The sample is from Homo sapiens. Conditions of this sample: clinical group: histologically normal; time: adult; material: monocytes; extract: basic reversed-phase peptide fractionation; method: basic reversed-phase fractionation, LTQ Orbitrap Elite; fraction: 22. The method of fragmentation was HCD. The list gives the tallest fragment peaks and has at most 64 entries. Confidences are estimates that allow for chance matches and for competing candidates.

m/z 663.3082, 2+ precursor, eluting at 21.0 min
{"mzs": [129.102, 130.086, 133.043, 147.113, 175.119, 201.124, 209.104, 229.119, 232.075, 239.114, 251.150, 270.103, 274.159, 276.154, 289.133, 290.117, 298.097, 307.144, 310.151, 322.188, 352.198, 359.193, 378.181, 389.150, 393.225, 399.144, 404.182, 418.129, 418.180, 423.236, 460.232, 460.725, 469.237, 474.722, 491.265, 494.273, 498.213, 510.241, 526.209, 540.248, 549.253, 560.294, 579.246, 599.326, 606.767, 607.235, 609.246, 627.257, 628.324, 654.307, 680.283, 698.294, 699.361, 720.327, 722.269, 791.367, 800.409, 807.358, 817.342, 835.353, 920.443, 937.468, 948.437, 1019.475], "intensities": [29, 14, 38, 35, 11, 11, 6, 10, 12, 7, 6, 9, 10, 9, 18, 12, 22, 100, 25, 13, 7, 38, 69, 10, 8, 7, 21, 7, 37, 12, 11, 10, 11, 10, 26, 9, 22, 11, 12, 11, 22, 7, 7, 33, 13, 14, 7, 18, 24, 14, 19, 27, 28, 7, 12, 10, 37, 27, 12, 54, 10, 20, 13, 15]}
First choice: LDC[+57.0215]HTAHIAC[+57.0215]K, 50%; alternatively IDC[+57.0215]HTAHIAC[+57.0215]K, 50%
Peak identities (top candidate): 129.102 (y1-H2O), 130.086 (y1-NH3), 133.043 (Imm-C(cam)), 147.113 (y1), 201.124 (a2), 209.104 (internal-AH), 229.119 (b2), 232.075 (internal-AC[+57.0215]), 239.114 (internal-HT), 251.150 (internal-HI), 270.103 (internal-C[+57.0215]H-CO), 289.133 (y2-H2O), 290.117 (y2-NH3), 298.097 (internal-C[+57.0215]H), 307.144 (y2), 310.151 (internal-HTA), 322.188 (internal-AHI), 378.181 (y3), 389.150 (b3), 393.225 (internal-AHIA), 399.144 (internal-C[+57.0215]HT), 418.180 (b7^2+), 423.236 (internal-TAHI), 460.232 (y8-H2O^2+), 460.725 (y8-NH3^2+), 469.237 (y8^2+), 474.722 (b8^2+), 491.265 (y4), 498.213 (a4), 510.241 (b9^2+), 526.209 (b4), 540.248 (y9-H2O^2+), 549.253 (y9^2+), 606.767 (y10^2+), 609.246 (b5-H2O), 627.257 (b5), 628.324 (y5), 654.307 (precursor-H2O^2+), 680.283 (b6-H2O), 698.294 (b6), 699.361 (y6), 800.409 (y7), 807.358 (a7), 817.342 (b7-H2O), 835.353 (b7), 920.443 (y8-NH3), 937.468 (y8), 948.437 (b8), 1019.475 (b9)